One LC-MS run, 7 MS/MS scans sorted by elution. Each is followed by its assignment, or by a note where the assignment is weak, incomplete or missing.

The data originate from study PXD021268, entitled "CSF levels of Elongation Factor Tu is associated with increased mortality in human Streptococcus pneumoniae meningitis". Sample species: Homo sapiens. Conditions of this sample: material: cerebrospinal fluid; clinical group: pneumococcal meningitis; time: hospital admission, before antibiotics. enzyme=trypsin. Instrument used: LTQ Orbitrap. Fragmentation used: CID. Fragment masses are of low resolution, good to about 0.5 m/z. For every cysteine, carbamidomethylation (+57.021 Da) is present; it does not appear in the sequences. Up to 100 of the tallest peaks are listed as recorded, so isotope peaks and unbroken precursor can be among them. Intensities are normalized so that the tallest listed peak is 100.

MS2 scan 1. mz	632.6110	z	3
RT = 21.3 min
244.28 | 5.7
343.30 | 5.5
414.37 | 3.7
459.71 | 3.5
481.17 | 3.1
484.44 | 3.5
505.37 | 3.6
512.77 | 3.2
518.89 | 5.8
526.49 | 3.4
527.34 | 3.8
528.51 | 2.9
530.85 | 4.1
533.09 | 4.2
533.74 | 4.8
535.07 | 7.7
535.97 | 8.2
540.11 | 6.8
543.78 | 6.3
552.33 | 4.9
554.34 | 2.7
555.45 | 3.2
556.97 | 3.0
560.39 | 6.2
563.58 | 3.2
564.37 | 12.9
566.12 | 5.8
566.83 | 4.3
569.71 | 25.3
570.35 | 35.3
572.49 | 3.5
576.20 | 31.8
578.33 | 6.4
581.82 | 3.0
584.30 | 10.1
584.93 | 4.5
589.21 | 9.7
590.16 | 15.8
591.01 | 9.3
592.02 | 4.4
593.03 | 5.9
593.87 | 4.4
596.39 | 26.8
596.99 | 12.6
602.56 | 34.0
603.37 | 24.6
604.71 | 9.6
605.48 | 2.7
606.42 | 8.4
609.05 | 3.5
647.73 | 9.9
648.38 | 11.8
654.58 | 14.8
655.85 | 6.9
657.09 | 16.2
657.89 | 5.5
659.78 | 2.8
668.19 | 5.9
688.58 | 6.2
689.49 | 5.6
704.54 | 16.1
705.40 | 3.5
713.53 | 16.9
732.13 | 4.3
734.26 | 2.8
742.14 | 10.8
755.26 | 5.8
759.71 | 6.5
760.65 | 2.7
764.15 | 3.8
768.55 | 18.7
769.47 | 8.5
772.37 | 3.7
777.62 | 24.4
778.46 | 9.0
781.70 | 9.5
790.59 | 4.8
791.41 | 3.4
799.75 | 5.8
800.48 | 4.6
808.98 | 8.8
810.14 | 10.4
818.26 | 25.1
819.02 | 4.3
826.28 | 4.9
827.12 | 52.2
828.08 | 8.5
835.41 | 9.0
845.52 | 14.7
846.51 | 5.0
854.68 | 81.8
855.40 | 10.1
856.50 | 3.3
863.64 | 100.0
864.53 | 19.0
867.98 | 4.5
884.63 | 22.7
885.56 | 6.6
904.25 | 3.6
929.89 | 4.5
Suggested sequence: unknown

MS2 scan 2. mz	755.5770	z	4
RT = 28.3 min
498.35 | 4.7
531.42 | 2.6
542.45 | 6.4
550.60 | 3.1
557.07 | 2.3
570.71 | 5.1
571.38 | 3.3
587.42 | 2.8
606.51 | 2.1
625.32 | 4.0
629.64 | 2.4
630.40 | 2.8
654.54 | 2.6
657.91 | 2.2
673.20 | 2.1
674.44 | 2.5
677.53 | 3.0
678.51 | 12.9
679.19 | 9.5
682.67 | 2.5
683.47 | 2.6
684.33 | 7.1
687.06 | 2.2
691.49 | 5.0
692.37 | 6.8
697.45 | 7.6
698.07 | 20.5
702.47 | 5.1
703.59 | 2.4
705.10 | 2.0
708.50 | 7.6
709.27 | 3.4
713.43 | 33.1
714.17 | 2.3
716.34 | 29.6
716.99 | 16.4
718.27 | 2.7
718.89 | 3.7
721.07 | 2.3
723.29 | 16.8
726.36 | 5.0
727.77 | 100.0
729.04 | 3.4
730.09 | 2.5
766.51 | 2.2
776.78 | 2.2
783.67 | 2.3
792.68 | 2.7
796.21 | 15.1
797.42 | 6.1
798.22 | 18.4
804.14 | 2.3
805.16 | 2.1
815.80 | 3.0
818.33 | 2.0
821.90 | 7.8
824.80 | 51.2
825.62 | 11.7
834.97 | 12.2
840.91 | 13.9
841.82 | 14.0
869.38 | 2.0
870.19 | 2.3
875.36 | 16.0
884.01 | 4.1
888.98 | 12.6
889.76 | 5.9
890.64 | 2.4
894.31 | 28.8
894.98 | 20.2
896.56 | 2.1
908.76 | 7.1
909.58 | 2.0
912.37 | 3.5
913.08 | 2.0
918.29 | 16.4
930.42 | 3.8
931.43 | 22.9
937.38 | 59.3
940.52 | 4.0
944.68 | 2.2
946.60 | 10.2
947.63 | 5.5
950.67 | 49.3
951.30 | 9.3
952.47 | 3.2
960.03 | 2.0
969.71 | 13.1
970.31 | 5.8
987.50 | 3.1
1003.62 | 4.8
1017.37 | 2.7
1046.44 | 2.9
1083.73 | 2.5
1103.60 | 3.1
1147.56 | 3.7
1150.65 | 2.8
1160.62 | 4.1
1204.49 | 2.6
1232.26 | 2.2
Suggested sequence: unassigned

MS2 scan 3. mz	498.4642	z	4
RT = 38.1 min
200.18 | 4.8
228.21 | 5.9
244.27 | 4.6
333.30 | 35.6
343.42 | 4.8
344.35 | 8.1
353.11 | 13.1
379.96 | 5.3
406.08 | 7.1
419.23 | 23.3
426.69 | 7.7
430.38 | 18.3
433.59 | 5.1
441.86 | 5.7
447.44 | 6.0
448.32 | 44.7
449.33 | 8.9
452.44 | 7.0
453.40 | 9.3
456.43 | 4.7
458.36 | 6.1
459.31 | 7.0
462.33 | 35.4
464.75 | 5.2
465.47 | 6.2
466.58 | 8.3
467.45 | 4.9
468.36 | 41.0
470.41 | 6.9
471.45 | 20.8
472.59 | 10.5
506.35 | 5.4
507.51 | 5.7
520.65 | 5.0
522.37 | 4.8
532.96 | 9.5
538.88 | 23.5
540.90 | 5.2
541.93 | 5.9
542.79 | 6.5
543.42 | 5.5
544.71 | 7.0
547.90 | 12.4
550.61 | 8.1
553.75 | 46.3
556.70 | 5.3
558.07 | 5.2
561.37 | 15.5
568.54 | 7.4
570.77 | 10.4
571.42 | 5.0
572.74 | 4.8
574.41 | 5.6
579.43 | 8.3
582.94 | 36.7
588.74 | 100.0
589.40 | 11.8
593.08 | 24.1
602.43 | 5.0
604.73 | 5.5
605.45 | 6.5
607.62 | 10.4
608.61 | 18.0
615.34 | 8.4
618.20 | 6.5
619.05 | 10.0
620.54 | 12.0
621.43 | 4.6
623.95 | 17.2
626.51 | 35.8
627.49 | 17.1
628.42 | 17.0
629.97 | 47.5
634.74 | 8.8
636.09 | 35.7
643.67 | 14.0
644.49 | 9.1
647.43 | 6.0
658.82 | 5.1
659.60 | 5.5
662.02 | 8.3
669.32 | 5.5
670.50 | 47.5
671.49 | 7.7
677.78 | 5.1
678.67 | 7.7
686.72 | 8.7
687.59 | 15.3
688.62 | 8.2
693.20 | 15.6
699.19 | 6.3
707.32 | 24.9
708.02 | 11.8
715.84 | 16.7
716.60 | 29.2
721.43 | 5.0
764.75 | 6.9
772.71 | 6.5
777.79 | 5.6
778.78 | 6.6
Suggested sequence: NLNEKDYELLCLDGTR with a calcium ion in place of two protons (+37.947 Da) (unlocalised)
Reliability: good
Ion assignments:
ion	m/z
y3	333.30
y4	448.32
y5	561.37
y6	721.43
y9++	538.88
y10++	620.54
y14+++	588.74
y15+++	626.51
b2	228.21
b4	471.45
b9++	579.43
b10++	636.09
b11++	715.84
y4 iso1	449.33

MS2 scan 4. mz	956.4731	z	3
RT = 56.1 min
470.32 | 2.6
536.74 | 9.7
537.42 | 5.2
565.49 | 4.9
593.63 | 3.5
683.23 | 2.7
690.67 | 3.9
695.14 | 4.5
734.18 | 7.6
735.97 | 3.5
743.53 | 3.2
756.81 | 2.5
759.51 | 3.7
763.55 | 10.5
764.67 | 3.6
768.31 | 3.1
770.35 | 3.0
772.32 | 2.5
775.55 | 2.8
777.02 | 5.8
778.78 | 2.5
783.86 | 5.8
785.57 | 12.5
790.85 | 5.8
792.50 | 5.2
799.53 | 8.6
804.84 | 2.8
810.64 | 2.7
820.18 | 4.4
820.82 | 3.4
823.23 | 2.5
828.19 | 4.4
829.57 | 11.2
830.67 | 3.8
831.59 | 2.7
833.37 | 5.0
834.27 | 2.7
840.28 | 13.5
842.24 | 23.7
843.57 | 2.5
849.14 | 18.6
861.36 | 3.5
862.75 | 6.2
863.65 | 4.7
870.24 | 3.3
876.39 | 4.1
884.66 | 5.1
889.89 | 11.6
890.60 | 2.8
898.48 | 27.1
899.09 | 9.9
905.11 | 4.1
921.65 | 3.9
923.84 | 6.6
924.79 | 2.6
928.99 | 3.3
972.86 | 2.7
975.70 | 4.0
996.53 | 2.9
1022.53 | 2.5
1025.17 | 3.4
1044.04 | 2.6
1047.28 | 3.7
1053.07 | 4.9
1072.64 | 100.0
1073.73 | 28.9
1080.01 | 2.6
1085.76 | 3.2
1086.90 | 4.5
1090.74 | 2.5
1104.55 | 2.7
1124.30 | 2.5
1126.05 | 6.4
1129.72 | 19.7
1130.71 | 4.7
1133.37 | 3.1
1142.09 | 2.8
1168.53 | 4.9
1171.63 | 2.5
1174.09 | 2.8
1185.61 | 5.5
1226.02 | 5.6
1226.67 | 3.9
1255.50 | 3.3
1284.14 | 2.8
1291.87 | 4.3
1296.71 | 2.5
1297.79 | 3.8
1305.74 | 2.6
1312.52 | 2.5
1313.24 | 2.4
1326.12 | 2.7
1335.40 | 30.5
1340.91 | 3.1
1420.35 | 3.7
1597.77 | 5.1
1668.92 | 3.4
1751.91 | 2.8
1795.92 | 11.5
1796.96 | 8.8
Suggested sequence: unidentified

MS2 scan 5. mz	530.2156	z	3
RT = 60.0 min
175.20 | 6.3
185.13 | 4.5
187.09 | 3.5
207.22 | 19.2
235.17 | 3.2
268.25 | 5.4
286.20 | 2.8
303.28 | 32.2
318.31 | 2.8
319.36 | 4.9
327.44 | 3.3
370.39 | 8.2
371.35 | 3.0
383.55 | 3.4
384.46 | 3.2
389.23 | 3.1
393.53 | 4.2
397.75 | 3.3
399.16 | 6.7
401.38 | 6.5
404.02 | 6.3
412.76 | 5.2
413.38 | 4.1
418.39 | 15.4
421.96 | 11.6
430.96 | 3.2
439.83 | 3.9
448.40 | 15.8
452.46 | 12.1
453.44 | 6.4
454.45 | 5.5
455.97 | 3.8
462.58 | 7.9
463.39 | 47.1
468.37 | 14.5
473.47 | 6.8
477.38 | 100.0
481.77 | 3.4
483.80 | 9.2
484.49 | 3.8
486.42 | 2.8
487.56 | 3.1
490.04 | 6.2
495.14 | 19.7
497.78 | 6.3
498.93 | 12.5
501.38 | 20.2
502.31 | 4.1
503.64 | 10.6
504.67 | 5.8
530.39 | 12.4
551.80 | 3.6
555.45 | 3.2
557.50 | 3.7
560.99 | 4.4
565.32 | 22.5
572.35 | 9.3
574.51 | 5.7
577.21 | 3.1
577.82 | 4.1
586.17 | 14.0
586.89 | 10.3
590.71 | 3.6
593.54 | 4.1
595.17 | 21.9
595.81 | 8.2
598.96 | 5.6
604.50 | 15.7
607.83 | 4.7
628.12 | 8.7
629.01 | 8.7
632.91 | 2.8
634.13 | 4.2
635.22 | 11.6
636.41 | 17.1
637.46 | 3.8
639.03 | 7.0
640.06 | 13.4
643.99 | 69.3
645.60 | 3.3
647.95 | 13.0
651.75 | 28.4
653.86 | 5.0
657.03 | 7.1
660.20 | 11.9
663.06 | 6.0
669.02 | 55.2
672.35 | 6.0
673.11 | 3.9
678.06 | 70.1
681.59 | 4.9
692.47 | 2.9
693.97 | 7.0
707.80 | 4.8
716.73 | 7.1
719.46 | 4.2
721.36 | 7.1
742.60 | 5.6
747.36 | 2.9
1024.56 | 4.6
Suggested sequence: SFFSFLGEAFDGAR and a calcium ion in place of two protons (+37.947 Da), position not fixed by the fragments
Reliability: good
Ion assignments:
ion	m/z
y1	175.20
y3	303.28
y4	418.39
y5	565.32
y6	636.41
y11++	604.50
y12++	678.06
b2	235.17
b8++	477.38
b9	1024.56
b10++	586.17
b11++	643.99
y8-H2O++	421.96
y12-H2O++	669.02
b8-H2O++	468.37
a2	207.22
y6 iso1	637.46

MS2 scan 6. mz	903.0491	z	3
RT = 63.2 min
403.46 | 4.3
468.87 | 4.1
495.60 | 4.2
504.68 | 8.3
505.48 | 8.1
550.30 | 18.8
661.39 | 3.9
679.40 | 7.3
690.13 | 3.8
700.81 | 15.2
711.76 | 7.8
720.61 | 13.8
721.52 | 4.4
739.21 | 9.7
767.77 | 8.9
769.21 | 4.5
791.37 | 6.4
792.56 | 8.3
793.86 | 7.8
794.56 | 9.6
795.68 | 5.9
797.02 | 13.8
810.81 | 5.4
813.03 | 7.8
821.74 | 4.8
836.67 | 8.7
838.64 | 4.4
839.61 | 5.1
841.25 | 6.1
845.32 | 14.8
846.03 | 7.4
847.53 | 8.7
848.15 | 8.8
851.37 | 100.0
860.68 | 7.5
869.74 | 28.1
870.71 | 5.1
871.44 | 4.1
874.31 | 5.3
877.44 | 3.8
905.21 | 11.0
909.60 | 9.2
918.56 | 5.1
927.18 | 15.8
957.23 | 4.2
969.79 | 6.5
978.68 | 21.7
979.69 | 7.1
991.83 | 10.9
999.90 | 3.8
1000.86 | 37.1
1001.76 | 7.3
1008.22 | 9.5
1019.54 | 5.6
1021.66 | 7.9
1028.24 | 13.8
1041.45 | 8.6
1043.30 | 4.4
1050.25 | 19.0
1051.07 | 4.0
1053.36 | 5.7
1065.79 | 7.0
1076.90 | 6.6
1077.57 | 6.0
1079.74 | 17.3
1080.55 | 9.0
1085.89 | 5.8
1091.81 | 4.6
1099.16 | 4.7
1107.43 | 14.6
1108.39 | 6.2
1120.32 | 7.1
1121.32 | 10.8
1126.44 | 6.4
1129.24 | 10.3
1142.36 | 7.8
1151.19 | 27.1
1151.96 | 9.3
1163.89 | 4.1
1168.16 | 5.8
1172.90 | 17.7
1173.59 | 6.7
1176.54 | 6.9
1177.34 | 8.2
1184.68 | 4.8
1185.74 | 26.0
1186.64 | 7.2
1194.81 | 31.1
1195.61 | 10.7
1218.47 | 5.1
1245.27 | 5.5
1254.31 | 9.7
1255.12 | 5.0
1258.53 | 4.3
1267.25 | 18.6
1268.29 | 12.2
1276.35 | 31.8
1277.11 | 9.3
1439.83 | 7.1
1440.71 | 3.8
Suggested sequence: GVYSSDVFDIFPGTYQTLEMFPR + a calcium ion in place of two protons (+37.947 Da) (site open)
Reliability: good
Ion assignments:
ion	m/z
y4	550.30
y6	792.56
y12++	720.61
y13++	793.86
y15++	927.18
y16++	1000.86
y17++	1050.25
y18++	1107.43
y19++	1151.19
y20++	1194.81
y21++	1276.35
b9	1008.22
b10	1121.32
b19++	1079.74
b21++	1218.47
b22++ or y21-H2O++	1267.25

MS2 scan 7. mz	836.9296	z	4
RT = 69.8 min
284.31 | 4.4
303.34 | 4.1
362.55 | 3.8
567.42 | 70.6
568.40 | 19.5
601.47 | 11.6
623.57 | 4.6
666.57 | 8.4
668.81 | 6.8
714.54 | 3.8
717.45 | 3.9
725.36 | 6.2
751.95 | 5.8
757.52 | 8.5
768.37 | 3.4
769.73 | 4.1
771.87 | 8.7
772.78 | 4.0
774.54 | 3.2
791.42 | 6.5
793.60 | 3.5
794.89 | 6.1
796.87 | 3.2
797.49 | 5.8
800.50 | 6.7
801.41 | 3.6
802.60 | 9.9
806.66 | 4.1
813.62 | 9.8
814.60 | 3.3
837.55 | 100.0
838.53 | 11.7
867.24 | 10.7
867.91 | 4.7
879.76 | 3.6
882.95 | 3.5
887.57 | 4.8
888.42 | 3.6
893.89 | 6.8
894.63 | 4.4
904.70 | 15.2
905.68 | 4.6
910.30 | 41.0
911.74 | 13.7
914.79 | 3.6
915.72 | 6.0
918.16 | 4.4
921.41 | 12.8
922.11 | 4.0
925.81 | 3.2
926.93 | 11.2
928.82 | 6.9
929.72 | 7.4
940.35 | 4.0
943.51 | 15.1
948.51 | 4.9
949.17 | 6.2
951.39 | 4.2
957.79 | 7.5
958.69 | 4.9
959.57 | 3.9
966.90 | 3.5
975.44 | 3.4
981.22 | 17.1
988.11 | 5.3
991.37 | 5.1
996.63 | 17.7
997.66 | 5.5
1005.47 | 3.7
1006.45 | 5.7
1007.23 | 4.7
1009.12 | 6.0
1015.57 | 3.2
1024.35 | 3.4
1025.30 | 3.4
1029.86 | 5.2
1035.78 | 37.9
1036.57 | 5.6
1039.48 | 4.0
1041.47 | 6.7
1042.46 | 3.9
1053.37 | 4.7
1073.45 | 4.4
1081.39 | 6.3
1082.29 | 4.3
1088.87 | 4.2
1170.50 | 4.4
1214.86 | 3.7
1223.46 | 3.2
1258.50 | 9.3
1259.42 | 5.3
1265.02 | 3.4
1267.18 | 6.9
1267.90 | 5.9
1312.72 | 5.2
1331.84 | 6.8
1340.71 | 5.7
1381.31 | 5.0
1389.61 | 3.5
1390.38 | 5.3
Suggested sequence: QLYNVEATSYALLALLQLKDFDFVPPVVR with a sodium ion in place of a proton (+21.982 Da) (unlocalised)
Reliability: good
Ion assignments:
ion	m/z
y5	567.42
y6	666.57
y7	813.62
y11	1340.71
y13++	791.42
y15++	904.70
y16++	940.35
y17++	996.63
y18++	1053.37
y19++	1088.87
y20++	1170.50
y23+++	867.24
y24+++	910.30
y26+++	981.22
b9	1006.45
b5-NH3	601.47
b7-H2O	800.50
y5 iso1	568.40
y7 iso1	814.60